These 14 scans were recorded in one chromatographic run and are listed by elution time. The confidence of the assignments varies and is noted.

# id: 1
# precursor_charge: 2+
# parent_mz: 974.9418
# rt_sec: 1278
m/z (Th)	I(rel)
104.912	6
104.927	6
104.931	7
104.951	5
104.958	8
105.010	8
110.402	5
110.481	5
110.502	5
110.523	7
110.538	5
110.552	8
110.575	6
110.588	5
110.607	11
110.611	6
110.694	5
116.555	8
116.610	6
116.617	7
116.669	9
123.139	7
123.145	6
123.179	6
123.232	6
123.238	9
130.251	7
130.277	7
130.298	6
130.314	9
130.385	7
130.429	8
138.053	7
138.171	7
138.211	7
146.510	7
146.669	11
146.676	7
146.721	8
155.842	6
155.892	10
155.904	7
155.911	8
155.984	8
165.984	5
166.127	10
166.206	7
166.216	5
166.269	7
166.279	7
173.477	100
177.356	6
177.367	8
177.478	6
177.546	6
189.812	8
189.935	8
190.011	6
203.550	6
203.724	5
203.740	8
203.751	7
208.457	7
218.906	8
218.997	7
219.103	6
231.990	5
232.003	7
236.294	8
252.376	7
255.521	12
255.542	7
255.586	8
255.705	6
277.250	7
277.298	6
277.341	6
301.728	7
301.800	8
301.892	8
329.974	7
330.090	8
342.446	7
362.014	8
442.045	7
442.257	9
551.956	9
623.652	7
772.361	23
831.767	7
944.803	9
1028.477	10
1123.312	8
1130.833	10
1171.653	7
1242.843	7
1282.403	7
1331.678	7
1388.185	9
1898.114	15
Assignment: [Gln->pyro-Glu]-QQAQAGGPEAGAQPEGDAGAR (confidence 60%); else anything else (confidence 40%)
Interpreted peaks:
772.361 y8
1028.477 y11

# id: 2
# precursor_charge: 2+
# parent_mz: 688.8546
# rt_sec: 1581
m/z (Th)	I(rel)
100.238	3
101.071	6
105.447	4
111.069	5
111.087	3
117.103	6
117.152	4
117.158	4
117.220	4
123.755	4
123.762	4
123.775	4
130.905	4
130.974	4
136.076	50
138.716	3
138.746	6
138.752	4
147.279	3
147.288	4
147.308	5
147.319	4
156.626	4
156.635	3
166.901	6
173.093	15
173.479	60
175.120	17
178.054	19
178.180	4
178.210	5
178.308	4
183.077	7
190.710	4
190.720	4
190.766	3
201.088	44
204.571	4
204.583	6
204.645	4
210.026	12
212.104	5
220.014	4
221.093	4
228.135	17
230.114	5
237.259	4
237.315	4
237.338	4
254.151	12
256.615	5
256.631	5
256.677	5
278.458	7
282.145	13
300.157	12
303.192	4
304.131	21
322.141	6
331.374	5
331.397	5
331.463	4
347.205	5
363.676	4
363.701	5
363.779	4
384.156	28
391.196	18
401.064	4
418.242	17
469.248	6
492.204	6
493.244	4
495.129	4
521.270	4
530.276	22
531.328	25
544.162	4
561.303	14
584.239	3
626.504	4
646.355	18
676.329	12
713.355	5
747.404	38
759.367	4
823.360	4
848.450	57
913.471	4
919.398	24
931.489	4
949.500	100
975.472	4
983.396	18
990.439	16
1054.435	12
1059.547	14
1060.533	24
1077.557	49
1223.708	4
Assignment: EAVQTTTDLATAR (confidence 99%)
Modified residues: none
Calculated mass: 1375.6943 Da
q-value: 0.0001
Residues the ladder does not order: E1-A2, T11-A12
Interpreted peaks:
101.071 immonium Q
173.093 a2
175.120 y1
183.077 b2-H2O
201.088 b2
212.104 QT-H2O internal
228.135 VQ internal
230.114 QT internal
282.145 b3-H2O
300.157 b3
347.205 y3
418.242 y4
530.276 y10-H2O²⁺
531.328 y5
646.355 y6
713.355 b7-H2O
747.404 y7
848.450 y8
931.489 y9-H2O
949.500 y9
1059.547 y10-H2O
1060.533 y10-NH3
1077.557 y10

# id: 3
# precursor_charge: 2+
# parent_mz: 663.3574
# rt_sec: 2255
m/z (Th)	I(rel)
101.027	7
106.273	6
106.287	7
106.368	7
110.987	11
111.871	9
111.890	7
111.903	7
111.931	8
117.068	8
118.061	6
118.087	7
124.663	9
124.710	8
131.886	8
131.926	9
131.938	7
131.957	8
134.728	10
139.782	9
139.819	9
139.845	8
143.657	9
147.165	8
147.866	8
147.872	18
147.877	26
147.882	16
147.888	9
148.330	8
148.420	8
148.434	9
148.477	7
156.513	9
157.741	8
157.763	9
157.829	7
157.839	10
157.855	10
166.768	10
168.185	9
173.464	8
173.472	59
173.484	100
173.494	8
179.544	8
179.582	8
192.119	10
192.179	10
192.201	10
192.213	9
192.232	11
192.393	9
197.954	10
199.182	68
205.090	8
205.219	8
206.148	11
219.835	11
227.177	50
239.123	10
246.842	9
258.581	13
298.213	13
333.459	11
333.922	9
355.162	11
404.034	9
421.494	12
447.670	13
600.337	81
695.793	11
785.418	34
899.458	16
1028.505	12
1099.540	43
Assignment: LLAENGQPADAVK (confidence 90%)
Modified residues: none
Calculated mass: 1324.6987 Da
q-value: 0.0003
Residues the ladder does not order: G6-Q7, P8-K13
Interpreted peaks:
199.182 a2
227.177 b2
298.213 b3
355.162 PADA internal
600.337 y6
785.418 y8
899.458 y9
1028.505 y10
1099.540 y11

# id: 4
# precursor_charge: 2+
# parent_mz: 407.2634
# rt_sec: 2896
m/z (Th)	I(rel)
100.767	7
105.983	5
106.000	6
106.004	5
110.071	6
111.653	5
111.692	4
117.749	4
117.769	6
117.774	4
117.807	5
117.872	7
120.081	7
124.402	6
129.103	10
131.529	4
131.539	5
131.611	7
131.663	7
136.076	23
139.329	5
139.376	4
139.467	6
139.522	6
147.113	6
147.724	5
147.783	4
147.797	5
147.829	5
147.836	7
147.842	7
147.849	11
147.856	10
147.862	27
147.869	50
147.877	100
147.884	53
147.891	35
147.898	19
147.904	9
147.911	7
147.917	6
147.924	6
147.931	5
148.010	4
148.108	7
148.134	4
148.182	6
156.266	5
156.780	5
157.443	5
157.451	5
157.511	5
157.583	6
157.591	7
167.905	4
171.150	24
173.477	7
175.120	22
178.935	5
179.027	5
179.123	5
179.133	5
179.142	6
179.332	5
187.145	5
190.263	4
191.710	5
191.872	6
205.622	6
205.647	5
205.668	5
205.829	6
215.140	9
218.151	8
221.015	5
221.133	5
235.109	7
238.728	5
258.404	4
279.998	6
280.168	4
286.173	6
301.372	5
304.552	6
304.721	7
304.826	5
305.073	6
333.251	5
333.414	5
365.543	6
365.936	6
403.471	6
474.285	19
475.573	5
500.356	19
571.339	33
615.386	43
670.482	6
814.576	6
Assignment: VVDVLLR (confidence 85%); else anything else (confidence 15%)
Modified residues: none
Calculated mass: 812.5120 Da
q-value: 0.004
Residues the ladder does not order: V4-L6
Interpreted peaks:
171.150 a2
175.120 y1
286.173 a3
500.356 y4
615.386 y5

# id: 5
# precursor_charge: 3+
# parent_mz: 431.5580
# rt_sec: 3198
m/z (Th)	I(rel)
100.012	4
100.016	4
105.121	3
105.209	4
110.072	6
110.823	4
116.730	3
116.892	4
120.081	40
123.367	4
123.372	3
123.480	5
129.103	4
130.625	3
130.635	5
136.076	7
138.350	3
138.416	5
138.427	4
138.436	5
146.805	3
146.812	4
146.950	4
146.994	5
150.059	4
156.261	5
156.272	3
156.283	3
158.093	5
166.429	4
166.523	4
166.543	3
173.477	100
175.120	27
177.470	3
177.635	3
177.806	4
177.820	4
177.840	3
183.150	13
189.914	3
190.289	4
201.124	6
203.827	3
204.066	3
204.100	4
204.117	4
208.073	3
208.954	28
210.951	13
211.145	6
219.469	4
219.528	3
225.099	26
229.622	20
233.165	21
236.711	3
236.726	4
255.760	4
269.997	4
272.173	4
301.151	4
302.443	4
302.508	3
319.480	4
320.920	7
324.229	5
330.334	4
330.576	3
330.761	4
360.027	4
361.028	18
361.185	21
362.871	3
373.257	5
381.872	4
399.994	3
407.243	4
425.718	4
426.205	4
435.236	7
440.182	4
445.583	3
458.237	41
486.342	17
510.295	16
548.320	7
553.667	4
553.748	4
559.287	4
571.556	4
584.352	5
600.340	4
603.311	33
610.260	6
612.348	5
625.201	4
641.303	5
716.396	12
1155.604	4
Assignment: SHPLLADTPGER (confidence 99%)
Modified residues: none
Calculated mass: 1291.6521 Da
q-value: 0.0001
Residues the ladder does not order: S1-H2, P3-L4, A6-D7, G10-E11
Interpreted peaks:
110.072 immonium H
158.093 y1-NH3
175.120 y1
225.099 b2
229.622 y4²⁺
324.229 PLL internal
361.185 y3
407.243 a4
435.236 b4
458.237 y4
510.295 PLLAD internal
548.320 b5
559.287 y5

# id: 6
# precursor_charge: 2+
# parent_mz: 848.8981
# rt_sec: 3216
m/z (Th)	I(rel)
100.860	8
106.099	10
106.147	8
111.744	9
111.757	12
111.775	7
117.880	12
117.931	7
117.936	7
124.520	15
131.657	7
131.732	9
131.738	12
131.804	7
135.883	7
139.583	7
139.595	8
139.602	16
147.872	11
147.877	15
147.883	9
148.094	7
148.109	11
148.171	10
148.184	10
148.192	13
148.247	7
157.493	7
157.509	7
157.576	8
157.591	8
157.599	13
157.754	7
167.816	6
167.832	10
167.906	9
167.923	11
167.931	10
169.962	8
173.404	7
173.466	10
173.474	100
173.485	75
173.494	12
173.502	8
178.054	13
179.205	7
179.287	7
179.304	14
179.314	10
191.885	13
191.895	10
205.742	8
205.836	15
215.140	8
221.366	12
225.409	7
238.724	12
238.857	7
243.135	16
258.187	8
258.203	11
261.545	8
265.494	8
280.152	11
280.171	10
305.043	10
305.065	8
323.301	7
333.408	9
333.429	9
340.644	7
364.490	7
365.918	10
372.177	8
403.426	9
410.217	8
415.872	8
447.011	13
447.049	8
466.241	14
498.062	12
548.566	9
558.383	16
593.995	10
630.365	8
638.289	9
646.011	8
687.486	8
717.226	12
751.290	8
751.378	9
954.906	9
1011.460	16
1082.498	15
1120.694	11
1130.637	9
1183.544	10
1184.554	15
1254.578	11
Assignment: LEEAATAMELGDYQR (confidence 90%)
Modified residues: none
Calculated mass: 1695.7774 Da
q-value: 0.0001
Residues the ladder does not order: L1-E2, M8-E9, G11-D12, Y13-R15
Interpreted peaks:
215.140 a2
243.135 b2
372.177 b3
466.241 y3
638.289 y5
751.378 y6
1011.460 y8
1082.498 y9
1183.544 y10
1184.554 y10 13C
1254.578 y11

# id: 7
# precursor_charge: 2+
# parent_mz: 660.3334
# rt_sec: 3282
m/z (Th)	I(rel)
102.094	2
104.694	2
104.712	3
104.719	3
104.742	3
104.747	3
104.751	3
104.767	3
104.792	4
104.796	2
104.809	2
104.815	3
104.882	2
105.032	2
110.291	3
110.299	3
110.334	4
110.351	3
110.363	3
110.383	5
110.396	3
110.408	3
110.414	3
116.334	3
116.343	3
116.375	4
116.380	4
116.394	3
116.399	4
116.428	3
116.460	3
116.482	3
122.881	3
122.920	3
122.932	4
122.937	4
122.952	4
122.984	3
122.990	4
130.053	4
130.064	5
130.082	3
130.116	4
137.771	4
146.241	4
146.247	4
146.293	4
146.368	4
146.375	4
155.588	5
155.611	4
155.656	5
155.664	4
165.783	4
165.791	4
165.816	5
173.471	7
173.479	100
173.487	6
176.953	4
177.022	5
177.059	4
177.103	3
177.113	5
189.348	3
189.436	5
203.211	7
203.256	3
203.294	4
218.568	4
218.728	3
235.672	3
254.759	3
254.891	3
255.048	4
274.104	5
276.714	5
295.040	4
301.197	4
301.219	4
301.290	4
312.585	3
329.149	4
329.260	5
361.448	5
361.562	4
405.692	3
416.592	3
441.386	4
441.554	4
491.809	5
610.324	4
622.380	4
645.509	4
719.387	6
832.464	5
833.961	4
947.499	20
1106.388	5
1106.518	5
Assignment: DGTVDIFRPDGK (confidence 90%)
Modified residues: none
Calculated mass: 1318.6517 Da
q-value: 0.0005
Residues the ladder does not order: D1-T3, F7-K12
Interpreted peaks:
274.104 b3
719.387 y6
832.464 y7
947.499 y8

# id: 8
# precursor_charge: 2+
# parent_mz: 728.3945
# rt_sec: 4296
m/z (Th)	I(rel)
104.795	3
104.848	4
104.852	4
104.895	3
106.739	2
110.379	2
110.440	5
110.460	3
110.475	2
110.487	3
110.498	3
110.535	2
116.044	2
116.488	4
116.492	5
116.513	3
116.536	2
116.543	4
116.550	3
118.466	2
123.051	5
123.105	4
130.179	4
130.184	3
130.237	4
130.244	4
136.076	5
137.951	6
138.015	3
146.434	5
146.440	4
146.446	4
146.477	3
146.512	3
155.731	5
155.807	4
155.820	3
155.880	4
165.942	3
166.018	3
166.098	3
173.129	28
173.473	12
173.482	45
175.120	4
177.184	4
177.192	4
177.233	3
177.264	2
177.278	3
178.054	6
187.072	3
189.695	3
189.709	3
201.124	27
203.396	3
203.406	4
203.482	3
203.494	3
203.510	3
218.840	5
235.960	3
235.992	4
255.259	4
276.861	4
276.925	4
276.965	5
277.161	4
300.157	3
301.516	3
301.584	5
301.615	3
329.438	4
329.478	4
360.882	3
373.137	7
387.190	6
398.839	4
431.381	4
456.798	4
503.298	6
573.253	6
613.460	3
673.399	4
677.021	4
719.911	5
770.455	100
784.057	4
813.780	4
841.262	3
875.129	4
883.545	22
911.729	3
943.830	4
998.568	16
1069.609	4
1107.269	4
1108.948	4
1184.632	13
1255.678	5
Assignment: SLADADLPGLSIQR (confidence 99%)
Modified residues: none
Calculated mass: 1454.7729 Da
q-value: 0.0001
Residues the ladder does not order: S1-L2, G9-L10, S11-Q13
Interpreted peaks:
173.129 a2
175.120 y1
201.124 b2
300.157 LAD internal
373.137 ADAD internal
387.190 b4
503.298 y4
573.253 b6
673.399 y6
770.455 y7
883.545 y8
998.568 y9
1069.609 y10
1184.632 y11
1255.678 y12

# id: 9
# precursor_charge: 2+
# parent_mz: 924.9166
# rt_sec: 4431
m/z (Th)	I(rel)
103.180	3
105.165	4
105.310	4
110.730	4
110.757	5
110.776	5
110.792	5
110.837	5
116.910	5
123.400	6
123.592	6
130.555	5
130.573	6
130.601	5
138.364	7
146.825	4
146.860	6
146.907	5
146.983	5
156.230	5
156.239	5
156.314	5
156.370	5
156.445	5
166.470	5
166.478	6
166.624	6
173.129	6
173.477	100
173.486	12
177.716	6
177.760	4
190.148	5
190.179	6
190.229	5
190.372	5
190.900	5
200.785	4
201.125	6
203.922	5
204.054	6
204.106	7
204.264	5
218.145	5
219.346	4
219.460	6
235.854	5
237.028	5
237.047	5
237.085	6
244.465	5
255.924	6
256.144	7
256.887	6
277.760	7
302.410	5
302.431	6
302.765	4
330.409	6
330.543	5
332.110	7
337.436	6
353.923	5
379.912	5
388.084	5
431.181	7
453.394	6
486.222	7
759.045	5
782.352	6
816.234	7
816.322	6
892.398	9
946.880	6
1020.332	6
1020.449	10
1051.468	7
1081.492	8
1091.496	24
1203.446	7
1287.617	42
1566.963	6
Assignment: VTDDMPVAQMDADWVR (confidence 90%)
Modified residues: none
Calculated mass: 1847.8182 Da
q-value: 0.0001
Residues the ladder does not order: V1-T2, P6-V7, M10-R16
Interpreted peaks:
173.129 a2
201.125 b2
431.181 b4
892.398 y7
1020.449 y8
1091.496 y9
1287.617 y11

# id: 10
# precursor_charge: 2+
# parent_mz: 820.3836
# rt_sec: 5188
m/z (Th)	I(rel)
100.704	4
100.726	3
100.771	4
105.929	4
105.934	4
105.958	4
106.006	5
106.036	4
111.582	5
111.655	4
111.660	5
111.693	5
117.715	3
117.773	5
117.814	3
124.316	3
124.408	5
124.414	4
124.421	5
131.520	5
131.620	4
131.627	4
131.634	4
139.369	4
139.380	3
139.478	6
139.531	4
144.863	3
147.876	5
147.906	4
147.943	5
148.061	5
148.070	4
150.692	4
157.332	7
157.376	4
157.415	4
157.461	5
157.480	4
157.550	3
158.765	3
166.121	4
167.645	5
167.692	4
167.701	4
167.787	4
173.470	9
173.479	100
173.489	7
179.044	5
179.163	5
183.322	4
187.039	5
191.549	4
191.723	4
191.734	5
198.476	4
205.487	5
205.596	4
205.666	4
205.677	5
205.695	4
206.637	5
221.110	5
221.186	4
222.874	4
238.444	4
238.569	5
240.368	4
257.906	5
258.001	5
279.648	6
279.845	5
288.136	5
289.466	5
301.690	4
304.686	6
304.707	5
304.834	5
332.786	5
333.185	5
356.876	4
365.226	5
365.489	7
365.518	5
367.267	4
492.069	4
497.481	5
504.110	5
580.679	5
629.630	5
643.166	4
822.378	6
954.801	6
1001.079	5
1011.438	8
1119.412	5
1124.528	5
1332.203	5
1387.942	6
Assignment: TWEVLFVDDGSTDR (confidence 60%); else anything else (confidence 40%)
Interpreted peaks:
288.136 b2
1011.438 y9
1124.528 y10

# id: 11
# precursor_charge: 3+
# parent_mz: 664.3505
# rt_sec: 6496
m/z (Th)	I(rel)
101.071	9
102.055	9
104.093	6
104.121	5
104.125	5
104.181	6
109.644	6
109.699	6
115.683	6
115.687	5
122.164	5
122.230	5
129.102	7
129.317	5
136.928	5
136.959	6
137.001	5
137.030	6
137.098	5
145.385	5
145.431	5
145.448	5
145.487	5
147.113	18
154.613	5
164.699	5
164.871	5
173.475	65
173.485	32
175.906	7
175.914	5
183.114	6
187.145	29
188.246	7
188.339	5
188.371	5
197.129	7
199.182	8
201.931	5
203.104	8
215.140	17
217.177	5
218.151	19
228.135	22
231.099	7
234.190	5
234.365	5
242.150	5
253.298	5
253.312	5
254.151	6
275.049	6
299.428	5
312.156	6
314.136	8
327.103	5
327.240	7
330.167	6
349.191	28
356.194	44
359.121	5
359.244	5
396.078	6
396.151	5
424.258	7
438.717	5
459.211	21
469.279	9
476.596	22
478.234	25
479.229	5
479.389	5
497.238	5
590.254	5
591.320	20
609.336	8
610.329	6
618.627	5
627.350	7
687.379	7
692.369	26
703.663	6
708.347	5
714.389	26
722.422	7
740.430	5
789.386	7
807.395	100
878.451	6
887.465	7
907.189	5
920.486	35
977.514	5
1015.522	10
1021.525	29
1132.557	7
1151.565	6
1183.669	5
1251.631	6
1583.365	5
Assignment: LNQIGTLTETLDTIEMAK (confidence 99%)
Modified residues: none
Calculated mass: 1990.0293 Da
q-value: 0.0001
Residues the ladder does not order: L1-N2, G5-T6, T8-E9
Interpreted peaks:
101.071 immonium Q
102.055 immonium E
129.102 y1-H2O
147.113 y1
187.145 TL-CO internal
197.129 TL-H2O internal
203.104 TE-CO internal
215.140 TL internal
218.151 y2
228.135 b2
231.099 TE internal
242.150 QI internal
312.156 TLD-H2O internal
330.167 TLD internal
349.191 y3
356.194 b3
459.211 ETLD internal
469.279 b4
478.234 y4
591.320 y5
609.336 b6-H2O
610.329 b6-NH3
627.350 b6
692.369 y6
722.422 b7-H2O
740.430 b7
789.386 y7-H2O
807.395 y7
920.486 y8
1021.525 y9
1132.557 y10-H2O
1251.631 y11

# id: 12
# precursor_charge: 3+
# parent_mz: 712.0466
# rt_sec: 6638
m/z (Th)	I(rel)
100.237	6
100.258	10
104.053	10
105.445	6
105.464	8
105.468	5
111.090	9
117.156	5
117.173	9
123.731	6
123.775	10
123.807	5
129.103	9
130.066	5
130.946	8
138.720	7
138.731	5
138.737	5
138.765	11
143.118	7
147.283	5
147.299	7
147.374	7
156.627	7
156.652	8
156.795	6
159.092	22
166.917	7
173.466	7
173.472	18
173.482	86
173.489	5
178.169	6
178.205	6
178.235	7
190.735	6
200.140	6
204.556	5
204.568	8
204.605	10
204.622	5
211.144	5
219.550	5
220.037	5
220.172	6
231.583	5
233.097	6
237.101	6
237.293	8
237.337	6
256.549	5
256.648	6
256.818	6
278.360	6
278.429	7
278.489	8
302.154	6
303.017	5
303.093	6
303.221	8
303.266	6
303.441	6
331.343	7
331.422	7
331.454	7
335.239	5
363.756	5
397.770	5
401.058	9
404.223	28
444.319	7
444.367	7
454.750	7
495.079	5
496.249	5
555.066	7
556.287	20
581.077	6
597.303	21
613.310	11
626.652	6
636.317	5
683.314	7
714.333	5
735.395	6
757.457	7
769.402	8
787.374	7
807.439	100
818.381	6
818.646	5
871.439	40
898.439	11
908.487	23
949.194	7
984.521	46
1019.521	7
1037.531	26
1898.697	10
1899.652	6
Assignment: GLMAKPSGEIIETPITSSFR (confidence 90%)
Modified residues: none
Calculated mass: 2133.1140 Da
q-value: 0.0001
Residues the ladder does not order: G1-M3, A4-E9, P14-I15, S17-R20
Interpreted peaks:
104.053 immonium M
143.118 a2
302.154 b3
404.223 y7²⁺
454.750 y8²⁺
496.249 y4
597.303 y5
807.439 y7
871.439 b9
908.487 y8
984.521 b10
1019.521 y9-H2O
1037.531 y9

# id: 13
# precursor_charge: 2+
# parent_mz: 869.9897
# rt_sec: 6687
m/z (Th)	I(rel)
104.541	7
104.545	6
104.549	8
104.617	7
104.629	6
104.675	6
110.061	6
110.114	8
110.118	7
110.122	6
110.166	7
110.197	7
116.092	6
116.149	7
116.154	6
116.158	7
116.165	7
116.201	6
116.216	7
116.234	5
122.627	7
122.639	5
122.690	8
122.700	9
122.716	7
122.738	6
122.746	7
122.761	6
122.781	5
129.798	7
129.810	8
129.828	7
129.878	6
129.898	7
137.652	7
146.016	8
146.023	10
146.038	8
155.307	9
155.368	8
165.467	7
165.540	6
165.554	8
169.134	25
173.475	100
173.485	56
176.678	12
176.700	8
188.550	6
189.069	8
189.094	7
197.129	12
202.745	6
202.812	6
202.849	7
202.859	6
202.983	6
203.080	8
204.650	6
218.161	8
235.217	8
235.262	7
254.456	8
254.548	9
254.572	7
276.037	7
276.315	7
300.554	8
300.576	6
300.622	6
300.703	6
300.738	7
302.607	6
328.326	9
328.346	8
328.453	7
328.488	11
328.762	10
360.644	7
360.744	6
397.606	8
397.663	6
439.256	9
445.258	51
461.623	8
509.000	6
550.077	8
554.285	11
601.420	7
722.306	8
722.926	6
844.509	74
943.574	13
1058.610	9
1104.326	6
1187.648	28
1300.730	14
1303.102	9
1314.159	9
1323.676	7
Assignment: ELPVIEDVPALVAFAR (confidence 90%)
Modified residues: none
Calculated mass: 1737.9665 Da
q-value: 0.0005
Residues the ladder does not order: E1-V4, P9-R16
Interpreted peaks:
439.256 b4
844.509 y8
943.574 y9
1058.610 y10
1187.648 y11
1300.730 y12

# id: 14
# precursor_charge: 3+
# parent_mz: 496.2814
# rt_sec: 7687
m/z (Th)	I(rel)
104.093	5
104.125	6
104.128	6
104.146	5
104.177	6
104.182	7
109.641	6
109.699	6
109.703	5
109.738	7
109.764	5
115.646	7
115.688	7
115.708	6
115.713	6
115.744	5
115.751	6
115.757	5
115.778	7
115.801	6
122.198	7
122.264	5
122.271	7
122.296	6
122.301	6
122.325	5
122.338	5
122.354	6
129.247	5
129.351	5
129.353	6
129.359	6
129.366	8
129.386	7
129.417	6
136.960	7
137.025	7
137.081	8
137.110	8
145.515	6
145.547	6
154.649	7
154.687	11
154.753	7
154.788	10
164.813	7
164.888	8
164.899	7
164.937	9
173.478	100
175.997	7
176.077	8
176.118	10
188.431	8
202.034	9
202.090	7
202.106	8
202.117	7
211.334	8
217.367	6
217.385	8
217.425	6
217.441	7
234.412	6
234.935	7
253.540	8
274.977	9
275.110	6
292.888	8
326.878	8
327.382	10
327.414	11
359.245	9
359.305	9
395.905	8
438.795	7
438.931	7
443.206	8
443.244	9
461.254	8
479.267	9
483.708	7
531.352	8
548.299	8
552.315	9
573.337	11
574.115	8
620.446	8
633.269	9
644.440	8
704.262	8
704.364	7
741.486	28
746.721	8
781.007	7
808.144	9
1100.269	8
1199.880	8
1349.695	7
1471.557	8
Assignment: SNKGDMIPLASLIK (confidence 90%)
Modified residues: none
Calculated mass: 1485.8225 Da
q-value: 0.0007
Residues the ladder does not order: S1-M6, A10-K14
Interpreted peaks:
531.352 y5
633.269 b6
644.440 y6
741.486 y7

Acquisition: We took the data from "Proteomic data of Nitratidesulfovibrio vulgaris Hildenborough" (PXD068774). The biological source of the sample is Nitratidesulfovibrio vulgaris str. Hildenborough. The sample: strain: Hildenborough DSM 644; material: whole cell pellet; treatment: no sulfamethoxazole; dose: 0 µM; medium: hydrogen, acetate, sulfate; time: day 31, late stationary phase; extract: tryptic digest of crude extract. Digestion of the proteins employed trypsin. Setup: Orbitrap Fusion, HCD.